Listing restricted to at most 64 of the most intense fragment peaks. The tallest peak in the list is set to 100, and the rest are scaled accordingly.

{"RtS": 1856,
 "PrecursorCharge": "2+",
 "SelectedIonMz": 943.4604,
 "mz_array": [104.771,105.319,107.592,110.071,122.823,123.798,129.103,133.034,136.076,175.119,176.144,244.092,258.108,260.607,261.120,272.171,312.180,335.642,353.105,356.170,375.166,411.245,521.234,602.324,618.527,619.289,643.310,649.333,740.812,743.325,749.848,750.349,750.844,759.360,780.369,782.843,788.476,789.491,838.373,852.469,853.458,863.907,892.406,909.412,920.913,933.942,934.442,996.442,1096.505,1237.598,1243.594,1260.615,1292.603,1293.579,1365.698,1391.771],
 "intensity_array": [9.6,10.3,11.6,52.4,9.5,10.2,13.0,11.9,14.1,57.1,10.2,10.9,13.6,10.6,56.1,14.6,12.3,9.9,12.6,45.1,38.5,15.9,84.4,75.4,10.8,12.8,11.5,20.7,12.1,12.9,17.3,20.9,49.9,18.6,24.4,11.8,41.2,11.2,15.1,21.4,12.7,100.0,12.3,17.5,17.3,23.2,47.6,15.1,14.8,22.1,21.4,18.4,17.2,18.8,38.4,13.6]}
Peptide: AFHSSLHESIQKPYNQ (almost certain)
Monoisotopic mass: 1884.9119 Da
Share of listed intensity explained: 39%
Protein: Plasma membrane calcium-transporting ATPase 4 (ATP2B4, P23634)
Protein positions: 1145-1160
Termini: one end was not made by the enzyme
Residues whose order the peaks leave open: A1-H3, S4-L6, I10-Q11, P13-Y14, N15-Q16
Identified fragments: 110.07 = H immonium | 136.08 = Y immonium | 244.09 = y2-NH3 | 261.12 = y2 | 356.17 = b3 | 375.17 = int PYN | 521.23 = y4 | 643.31 = b6 | 649.33 = y5 | 780.37 = b7 | 909.41 = b8 | 934.44 = p-H2O++ | 996.44 = b9 | 1237.60 = b11 | 1243.59 = y10 | 1365.70 = b12

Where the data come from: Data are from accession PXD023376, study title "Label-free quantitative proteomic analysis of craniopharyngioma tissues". Sample organism: Homo sapiens. Frozen tumor tissue digested with trypsin; label-free nanoLC-MS/MS on Ultimate 3000 RSLC with EASY-Spray C18 50 cm column coupled to Q Exactive Plus, data-dependent top-15 HCD acquisition. Sample conditions: material: tumor tissue; clinical group: adamantinomatous craniopharyngioma. Digestion of the proteins employed trypsin. The instrument was Q Exactive Plus, and the fragmentation method was HCD.